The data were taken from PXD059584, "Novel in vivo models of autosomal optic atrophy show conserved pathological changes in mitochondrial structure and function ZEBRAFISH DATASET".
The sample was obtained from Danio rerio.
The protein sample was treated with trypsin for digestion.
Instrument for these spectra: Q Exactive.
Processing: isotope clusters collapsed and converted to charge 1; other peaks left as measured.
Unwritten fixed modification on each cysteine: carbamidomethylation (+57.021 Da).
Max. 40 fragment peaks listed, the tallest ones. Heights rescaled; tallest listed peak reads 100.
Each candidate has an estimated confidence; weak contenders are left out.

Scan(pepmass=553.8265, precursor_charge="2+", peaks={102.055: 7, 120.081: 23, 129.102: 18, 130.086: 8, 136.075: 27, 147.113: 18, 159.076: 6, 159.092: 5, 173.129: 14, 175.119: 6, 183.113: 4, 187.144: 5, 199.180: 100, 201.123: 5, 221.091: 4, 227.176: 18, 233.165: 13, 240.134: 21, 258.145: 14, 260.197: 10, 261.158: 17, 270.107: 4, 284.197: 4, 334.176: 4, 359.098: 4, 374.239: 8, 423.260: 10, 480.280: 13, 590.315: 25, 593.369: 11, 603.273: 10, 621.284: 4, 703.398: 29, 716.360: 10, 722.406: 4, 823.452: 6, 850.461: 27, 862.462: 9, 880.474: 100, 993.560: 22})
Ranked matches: {"LLGTELGYLK": "99%"}
Modified residues: none
Formula: C52H87N11O15
Precursor mass error: +0.1 ppm
Share of listed intensity explained: 62%
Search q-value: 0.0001
From protein: Apolipoprotein B-100 (apoba, A0A8N7T7N7)
Location: 758-767
Organism: Danio rerio
Fragment assignments:
102.055: imm. E
129.102: y1-H2O
130.086: y1-NH3
136.075: imm. Y
147.113: y1
159.076: int GT
199.180: a2
221.091: int GY
227.176: b2
260.197: y2
284.197: b3
334.176: int LGY
423.260: y3
480.280: y4
593.369: y5
722.406: y6
823.452: y7
862.462: y8-H2O
880.474: y8
993.560: y9